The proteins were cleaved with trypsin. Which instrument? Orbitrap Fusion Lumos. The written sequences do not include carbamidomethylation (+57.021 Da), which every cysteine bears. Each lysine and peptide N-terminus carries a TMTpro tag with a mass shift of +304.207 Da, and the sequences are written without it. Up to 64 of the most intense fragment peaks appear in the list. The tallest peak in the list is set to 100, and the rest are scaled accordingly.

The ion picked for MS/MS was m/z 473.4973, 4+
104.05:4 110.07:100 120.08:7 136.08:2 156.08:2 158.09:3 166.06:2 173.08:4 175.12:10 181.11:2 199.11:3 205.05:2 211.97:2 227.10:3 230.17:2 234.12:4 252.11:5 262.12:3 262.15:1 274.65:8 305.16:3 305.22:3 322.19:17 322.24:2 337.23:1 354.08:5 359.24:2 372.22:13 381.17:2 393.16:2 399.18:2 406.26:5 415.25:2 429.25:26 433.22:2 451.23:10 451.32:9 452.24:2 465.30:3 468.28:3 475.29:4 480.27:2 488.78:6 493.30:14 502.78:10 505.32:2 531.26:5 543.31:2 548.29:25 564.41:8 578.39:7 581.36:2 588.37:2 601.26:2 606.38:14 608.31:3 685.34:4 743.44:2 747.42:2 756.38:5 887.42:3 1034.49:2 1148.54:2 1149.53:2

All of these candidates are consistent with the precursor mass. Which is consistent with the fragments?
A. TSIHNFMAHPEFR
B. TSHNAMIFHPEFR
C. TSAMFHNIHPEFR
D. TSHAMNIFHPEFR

Answer A: TSIHNFMAHPEFR.

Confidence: 0.99
Peak labels: imm H at 110.07 | b5^2+ at 429.25 | y4 at 548.29 | y2 at 322.19 | b3 at 606.38 | b2 at 493.30 | b4^2+ at 372.22 | y3 at 451.23 | b6^2+ at 502.78 | y1 at 175.12 | y4^2+ at 274.65 | a3 at 578.39 | imm F at 120.08 | y4-17 at 531.26 | b1 at 406.26 | y6 at 756.38 | int. HN at 252.11 | int. NF-28 at 234.12 | y5 at 685.34 | b2-18 at 475.29 | imm M at 104.05 | cleaved tag at 305.22 | int. PE at 227.10 | y1-17 at 158.09 | int. NF at 262.12 | int. PE-28 at 199.11 | y7 at 887.42 | y2-17 at 305.16 | a2 at 465.30 | b3-18 at 588.37 | y3-18 at 433.22 | int. NFM at 393.16 | y8 at 1034.49 | b4 at 743.44 | int. HNF at 399.18 | y9 at 1148.54